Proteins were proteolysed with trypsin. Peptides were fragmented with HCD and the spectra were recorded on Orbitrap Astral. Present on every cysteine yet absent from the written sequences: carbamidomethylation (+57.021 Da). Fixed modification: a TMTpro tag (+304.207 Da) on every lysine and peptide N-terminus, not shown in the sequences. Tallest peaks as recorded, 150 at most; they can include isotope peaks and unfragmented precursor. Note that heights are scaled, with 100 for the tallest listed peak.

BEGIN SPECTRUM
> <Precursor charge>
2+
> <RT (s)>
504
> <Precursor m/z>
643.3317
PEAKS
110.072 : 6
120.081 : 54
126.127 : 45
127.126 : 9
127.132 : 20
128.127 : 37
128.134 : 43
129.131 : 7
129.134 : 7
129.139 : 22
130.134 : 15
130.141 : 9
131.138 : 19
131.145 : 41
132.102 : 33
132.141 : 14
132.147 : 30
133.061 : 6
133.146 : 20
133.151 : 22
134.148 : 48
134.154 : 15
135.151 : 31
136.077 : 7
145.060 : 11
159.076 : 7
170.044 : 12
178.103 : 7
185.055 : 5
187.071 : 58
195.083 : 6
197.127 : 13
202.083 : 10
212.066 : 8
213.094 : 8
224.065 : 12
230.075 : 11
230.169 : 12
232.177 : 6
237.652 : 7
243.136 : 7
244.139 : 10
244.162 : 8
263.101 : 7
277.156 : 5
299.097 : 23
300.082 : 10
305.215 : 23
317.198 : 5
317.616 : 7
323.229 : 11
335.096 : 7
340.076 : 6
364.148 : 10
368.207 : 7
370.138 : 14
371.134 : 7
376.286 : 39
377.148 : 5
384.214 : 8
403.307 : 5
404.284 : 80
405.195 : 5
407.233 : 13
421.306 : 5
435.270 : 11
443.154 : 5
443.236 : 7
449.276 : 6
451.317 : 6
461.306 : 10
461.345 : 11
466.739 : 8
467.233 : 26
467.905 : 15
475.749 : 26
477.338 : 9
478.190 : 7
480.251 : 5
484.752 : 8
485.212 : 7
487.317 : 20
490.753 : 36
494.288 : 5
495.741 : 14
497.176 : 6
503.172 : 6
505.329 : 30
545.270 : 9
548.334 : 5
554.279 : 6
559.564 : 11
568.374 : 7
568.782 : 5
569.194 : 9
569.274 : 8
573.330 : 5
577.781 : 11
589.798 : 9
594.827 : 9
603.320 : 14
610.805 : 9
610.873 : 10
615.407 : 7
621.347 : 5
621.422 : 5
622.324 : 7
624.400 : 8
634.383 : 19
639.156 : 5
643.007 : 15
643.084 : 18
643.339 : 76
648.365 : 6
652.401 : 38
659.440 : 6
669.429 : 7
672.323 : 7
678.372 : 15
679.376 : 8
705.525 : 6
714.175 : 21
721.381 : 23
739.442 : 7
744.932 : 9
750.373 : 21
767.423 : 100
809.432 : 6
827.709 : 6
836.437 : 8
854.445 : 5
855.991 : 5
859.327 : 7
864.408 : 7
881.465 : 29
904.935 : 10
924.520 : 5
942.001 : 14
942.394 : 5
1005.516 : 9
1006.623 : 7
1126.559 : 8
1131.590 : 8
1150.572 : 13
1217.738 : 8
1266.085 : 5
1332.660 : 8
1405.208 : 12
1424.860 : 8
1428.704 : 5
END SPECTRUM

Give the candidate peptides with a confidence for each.
VTFDNSGEL (probable, 95%)

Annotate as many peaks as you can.
405.195 (y4); 404.284 (b1); 505.329 (b2); 652.401 (b3); 767.423 (b4); 881.465 (b5); 243.136 (y2-H2O); 487.317 (b2-H2O); 634.383 (b3-H2O); 376.286 (a1); 477.338 (a2); 624.400 (a3); 364.148 (int. TFD); 478.190 (int. TFDN); 120.081 (immonium F); 305.215 (tag ion); 126.127 (reporter); 127.126 (reporter); 127.132 (reporter); 128.127 (reporter); 128.134 (reporter); 129.131 (reporter); 129.134 (reporter); 129.139 (reporter); 130.134 (reporter); 130.141 (reporter); 131.138 (reporter); 131.145 (reporter); 132.141 (reporter); 132.147 (reporter); 133.146 (reporter); 133.151 (reporter); 134.148 (reporter); 134.154 (reporter); 135.151 (reporter)

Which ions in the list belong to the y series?
y4.